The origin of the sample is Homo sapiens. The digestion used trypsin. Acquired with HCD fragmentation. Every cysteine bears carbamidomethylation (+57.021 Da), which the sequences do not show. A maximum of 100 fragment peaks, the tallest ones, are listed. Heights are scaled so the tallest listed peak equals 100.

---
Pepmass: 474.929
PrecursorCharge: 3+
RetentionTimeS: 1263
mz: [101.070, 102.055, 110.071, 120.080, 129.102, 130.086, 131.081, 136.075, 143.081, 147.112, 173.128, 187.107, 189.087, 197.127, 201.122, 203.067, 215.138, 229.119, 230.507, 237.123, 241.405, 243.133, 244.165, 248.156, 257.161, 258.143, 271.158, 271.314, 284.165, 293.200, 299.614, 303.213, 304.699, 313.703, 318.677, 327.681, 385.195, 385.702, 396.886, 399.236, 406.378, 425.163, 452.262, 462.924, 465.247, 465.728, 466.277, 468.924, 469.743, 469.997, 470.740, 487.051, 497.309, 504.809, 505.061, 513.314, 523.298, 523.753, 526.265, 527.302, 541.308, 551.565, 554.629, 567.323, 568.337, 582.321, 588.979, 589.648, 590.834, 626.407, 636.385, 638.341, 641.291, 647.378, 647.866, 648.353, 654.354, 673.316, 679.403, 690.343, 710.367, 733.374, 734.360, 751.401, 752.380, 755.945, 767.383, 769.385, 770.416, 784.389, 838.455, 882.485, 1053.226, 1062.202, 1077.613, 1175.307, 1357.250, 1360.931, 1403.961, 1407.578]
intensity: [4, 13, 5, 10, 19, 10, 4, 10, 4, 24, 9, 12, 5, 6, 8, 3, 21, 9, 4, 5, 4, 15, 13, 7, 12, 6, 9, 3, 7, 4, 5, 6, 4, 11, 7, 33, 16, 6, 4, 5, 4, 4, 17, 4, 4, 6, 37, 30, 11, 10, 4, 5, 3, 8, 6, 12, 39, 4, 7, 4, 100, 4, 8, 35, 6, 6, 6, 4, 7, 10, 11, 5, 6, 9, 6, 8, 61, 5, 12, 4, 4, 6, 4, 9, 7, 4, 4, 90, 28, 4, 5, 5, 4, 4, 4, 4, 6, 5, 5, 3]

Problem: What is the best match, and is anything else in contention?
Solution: ELRAAIDSTYRK (99%)

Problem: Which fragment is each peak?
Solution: 102.055 [a1], 129.102 [y1-H2O], 130.086 [y1-NH3], 136.075 [immonium Y], 143.081 [internal AA], 147.112 [y1], 189.087 [internal ST], 201.122 [internal ID-CO], 203.067 [internal DS], 215.138 [a2], 229.119 [internal ID], 243.133 [b2], 271.158 [b5 2+], 284.165 [y4 2+], 303.213 [y2], 318.677 [y5-H2O 2+], 327.681 [y5 2+], 385.195 [y6 2+], 399.236 [b3], 452.262 [b4-H2O], 466.277 [y3], 468.924 [precursor-H2O 3+], 470.740 [b9-NH3 2+], 513.314 [a5], 523.298 [b5-H2O], 541.308 [b5], 567.323 [y4], 636.385 [b6-H2O], 654.354 [y5], 751.401 [b7-H2O], 769.385 [y6]

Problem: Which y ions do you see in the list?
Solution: y1, y2, y3, y4, y5 and y6.

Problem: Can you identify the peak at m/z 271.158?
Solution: m/z 271.158, ion b5 2+, the first 5 residues (ELRAA), charge 2+.

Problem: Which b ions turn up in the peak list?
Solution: b2, b3 and b5.

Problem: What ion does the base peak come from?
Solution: The peak at m/z 541.308 belongs to b5, i.e. the first 5 residues (ELRAA), charge 1+.